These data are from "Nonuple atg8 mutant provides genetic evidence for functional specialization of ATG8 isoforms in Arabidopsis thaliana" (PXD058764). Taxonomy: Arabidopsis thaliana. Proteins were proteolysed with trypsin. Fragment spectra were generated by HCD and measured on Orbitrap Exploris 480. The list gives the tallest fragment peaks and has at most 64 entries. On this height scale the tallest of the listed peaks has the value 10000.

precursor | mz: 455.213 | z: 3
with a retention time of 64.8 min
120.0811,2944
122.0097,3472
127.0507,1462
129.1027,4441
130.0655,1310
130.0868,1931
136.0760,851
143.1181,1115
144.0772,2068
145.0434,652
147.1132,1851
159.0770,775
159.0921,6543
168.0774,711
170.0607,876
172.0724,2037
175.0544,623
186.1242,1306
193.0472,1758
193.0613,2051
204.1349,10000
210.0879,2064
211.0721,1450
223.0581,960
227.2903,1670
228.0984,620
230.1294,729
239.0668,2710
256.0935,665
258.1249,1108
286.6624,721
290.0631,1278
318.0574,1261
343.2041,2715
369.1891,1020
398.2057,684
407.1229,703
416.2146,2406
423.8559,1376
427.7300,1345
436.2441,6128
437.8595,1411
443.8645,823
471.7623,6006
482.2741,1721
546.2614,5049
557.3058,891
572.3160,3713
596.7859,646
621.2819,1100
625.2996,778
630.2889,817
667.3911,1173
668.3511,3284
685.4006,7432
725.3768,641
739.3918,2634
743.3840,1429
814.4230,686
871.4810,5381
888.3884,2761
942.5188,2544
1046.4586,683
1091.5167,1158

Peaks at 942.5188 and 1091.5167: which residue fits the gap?
Taking the difference yields 148.9979, in agreement with cysteine (C) with methylthio (MMTS) blocking, residue mass 148.9969.

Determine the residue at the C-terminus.
The residue is lysine (K).

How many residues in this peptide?
12 residues long.

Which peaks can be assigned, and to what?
{"y1 +K": 147.1132, "y2 +G": 204.1349, "y4 +PD": 416.2146, "y5 +R": 572.3160, "y5++": 286.6624, "y6 +L": 685.4006, "y6++": 343.2041, "y7 +W": 871.4810, "y7++": 436.2441, "y8 +A": 942.5188, "y8++": 471.7623, "y9 +C[Methylthio]": 1091.5167, "y9++": 546.2614, "y10++ +T": 596.7859, "y11++ +G": 625.2996, "b2 +NG": 172.0724, "y1-H2O": 129.1027, "y1-NH3": 130.0868, "y2-H2O": 186.1242, "y4-H2O": 398.2057, "y6-H2O": 667.3911, "y7-NH3++": 427.7300, "b3-NH3": 256.0935, "a2": 144.0772, "internal GT": 159.0770, "internal AW-CO": 230.1294, "internal AW": 258.1249, "internal RPD": 369.1891, "internal C[Methylthio]AW": 407.1229, "internal LRPD": 482.2741, "immonium W": 159.0921}

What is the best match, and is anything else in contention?
NGTC[Methylthio]AWLRPDGK
Assignment confidence: very high, 99%

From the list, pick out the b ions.
b2.

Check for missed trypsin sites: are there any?
None present.

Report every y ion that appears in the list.
y1, y2, y4, y5, y6, y7, y8, y9, y10 and y11.

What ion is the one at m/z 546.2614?
m/z 546.2614 corresponds to y9++, i.e. the last 9 residues (CAWLRPDGK), charge 2+.